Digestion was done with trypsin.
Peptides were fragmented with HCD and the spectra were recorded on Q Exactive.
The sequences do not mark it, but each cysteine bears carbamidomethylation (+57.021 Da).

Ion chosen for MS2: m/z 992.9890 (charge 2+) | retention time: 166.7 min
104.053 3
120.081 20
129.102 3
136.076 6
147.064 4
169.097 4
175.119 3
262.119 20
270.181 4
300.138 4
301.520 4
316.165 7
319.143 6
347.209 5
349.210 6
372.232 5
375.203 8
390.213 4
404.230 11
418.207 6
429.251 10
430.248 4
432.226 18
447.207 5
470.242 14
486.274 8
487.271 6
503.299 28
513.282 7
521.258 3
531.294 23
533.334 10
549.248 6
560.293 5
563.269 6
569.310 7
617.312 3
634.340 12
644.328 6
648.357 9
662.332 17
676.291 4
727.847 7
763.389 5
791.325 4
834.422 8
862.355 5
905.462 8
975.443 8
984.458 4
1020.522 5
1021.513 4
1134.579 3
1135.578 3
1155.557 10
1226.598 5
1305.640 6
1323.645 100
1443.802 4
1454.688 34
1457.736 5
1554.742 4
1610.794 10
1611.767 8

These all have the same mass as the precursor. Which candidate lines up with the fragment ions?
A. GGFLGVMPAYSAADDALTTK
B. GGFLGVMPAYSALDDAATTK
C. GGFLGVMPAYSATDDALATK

Candidate A. Matches among the b and y ions: 17 for A, 14 for B and 13 for C.

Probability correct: 99%
Fragment annotation: {"Imm-M": 104.053, "Imm-F": 120.081, "y1-H2O": 129.102, "Imm-Y": 136.076, "PA internal": 169.097, "b3": 262.119, "LGV internal": 270.181, "MPA internal": 300.138, "a4": 347.209, "y3": 349.210, "b4": 375.203, "a5": 404.230, "b5": 432.226, "a6": 503.299, "b6-H2O": 513.282, "b6": 531.294, "y5": 533.334, "a7": 634.340, "b7-H2O": 644.328, "y6": 648.357, "b7": 662.332, "y14++": 727.847, "y7": 763.389, "y8": 834.422, "y9": 905.462, "y11": 1155.557, "y12": 1226.598, "y13-H2O": 1305.640, "y13": 1323.645, "y14": 1454.688, "y16": 1610.794}